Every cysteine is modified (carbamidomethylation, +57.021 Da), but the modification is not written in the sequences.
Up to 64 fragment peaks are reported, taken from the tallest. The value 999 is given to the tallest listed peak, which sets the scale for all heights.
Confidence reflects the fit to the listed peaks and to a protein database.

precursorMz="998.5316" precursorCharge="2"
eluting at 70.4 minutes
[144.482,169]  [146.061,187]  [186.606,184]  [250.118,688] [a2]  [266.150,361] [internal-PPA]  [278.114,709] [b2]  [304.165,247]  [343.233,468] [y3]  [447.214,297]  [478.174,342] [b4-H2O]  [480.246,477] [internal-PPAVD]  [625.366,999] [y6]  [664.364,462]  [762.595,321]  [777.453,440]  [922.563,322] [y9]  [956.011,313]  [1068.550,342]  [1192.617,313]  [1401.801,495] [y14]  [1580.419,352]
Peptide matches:
* NYMSVPPAVDIALPGQPVK: fairly high
PTMs: none; Formula: C91H146N22O26S; Error: -0.6 ppm; Intensity explained: 57%; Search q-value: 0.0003; Precursor neutral mass: 1995.049 Da; Order not fixed by the main ion series: N1-Y2, M3-V5, P6-D10, I11-L13, P14-Q16, P17-K19

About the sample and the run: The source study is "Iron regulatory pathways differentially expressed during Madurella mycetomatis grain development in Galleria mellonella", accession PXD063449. Organism: Madurella mycetomatis. Recorded for this sample: strain: MM55; material: mycelia; treatment: iron limitation; time: 7 days; medium: iron-deplete yeast nitrogen base with glucose and glutamine, pH 6.5; extract: SDS lysate, FASP tryptic digest. Digestion: trypsin. MS/MS on Q Exactive, fragmentation by HCD.